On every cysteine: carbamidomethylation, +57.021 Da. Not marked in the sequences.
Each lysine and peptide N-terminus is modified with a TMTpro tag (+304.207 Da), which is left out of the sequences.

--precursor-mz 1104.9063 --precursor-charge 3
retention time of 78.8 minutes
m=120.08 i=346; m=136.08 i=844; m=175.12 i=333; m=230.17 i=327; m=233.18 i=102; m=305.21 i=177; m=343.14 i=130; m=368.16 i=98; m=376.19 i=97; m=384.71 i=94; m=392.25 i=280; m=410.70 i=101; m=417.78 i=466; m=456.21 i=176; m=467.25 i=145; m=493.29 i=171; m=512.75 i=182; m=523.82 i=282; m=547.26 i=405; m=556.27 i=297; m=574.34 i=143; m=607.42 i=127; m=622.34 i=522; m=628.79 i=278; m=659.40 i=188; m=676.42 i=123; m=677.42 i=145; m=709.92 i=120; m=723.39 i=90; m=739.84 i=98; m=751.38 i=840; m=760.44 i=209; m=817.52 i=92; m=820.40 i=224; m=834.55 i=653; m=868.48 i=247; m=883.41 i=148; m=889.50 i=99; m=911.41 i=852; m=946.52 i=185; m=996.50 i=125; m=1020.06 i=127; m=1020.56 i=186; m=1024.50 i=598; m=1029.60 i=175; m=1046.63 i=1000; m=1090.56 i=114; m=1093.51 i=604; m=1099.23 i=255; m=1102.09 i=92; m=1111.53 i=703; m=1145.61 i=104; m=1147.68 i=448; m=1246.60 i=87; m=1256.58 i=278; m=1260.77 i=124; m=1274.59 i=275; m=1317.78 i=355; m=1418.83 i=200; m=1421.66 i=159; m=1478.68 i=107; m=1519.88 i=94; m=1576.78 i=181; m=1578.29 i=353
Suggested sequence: STEECLSYFGVSETTGLTPDQVKR (firm, 99%)
Mods: only the fixed ones
Mass error: +3.9 ppm
Matched intensity: 77%
Bond coverage: 20 of 23
Protein match: Sarcoplasmic/endoplasmic reticulum calcium ATPase 1 (Atp2a1, Q8R429)
Location: 8-31
Protein's organism: Mus musculus
Residues whose order the peaks leave open: S12-E13, P19-D20, Q21-V22
Explained peaks:
| m/z | ion |
|---|---|
| 120.08 | imm. F |
| 136.08 | imm. Y |
| 175.12 | y(1)+ |
| 305.21 | intact tag |
| 368.16 | YFG internal |
| 392.25 | b(1)+ |
| 417.78 | y(4)++ |
| 493.29 | b(2)+ |
| 523.82 | y(6)++ |
| 574.34 | y(7)++ |
| 607.42 | y(2)+ |
| 622.34 | b(3)+ |
| 659.40 | y(9)++ |
| 709.92 | y(10)++ |
| 723.39 | a(4)+ |
| 751.38 | b(4)+ |
| 760.44 | y(11)++ |
| 817.52 | y(4)-NH3+ |
| 834.55 | y(4)+ |
| 868.48 | y(13)++ |
| 883.41 | a(5)+ |
| 911.41 | b(5)+ |
| 946.52 | y(15)++ |
| 996.50 | a(6)+ |
| 1020.06 | y(16)++ |
| 1020.56 | y(16)++ isotope |
| 1024.50 | b(6)+ |
| 1029.60 | y(6)-NH3+ |
| 1046.63 | y(6)+ |
| 1093.51 | b(7)-H2O+ |
| 1099.23 | precursor-NH3+++ |
| 1111.53 | b(7)+ |
| 1147.68 | y(7)+ |
| 1246.60 | a(8)+ |
| 1256.58 | b(8)-H2O+ |
| 1260.77 | y(8)+ |
| 1274.59 | b(8)+ |
| 1317.78 | y(9)+ |
| 1418.83 | y(10)+ |
| 1421.66 | b(9)+ |
| 1478.68 | b(10)+ |
| 1519.88 | y(11)+ |

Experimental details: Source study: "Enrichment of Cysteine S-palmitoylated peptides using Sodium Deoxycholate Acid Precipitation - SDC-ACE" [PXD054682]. The study covers Acyrthosiphon pisum and Mus musculus. Experimental condition: material: tissue membrane protein fraction (pooled TMT mix of six tissues); tmt channels: kidney, heart, brain, liver, brown adipose tissue, white adipose tissue (2 replicates each), tissue mixture; extract: SDC-ACE enriched de-palmitoylated peptides; method: TMTpro labelling, high pH RP fractionation, Orbitrap Exploris 480, HCD; fraction: high pH fraction 05. Enzymatic digestion was performed using trypsin. Fragmentation was done with HCD.